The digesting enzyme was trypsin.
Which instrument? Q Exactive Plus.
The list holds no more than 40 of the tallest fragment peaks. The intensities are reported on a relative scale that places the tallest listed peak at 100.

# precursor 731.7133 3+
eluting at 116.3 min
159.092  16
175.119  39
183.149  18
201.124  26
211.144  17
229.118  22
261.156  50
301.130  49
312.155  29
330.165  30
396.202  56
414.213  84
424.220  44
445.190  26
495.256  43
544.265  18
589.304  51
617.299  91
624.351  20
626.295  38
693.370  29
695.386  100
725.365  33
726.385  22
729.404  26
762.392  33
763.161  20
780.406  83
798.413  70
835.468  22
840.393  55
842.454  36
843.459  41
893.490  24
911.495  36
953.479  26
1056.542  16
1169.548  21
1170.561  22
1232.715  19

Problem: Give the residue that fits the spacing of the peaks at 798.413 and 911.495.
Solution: The two peaks differ by 113.082; this matches leucine or isoleucine (L/I), residue mass 113.084.

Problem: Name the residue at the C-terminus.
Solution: K (lysine).

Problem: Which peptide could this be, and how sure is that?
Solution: {"HYLPLSSILDTLDVMAYNK": "99%"}

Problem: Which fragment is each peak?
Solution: [(183.15, "int LP-CO"), (201.12, "int LS"), (211.14, "int LP"), (229.12, "int LD"), (261.16, "y2"), (301.13, "b2"), (312.16, "int LDT-H2O"), (330.17, "int LDT"), (396.20, "b3-H2O"), (414.21, "b3"), (424.22, "y3"), (445.19, "int DTLD"), (495.26, "y4"), (624.35, "b5"), (626.30, "y5"), (693.37, "b6-H2O"), (725.37, "y6"), (780.41, "b7-H2O"), (798.41, "b7"), (840.39, "y7"), (893.49, "b8-H2O"), (911.50, "b8"), (953.48, "y8"), (1169.55, "y10"), (1170.56, "y10+i")]

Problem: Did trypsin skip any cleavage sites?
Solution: None.

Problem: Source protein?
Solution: Beta-hexosaminidase (B2LSM6), residues 179 to 197; the same sequence is also encoded elsewhere (other genes: 1).

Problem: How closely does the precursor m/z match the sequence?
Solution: The error is -0.3 ppm relative to the theoretical m/z of 731.7135.

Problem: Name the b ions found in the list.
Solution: b2, b3, b5, b7 and b8.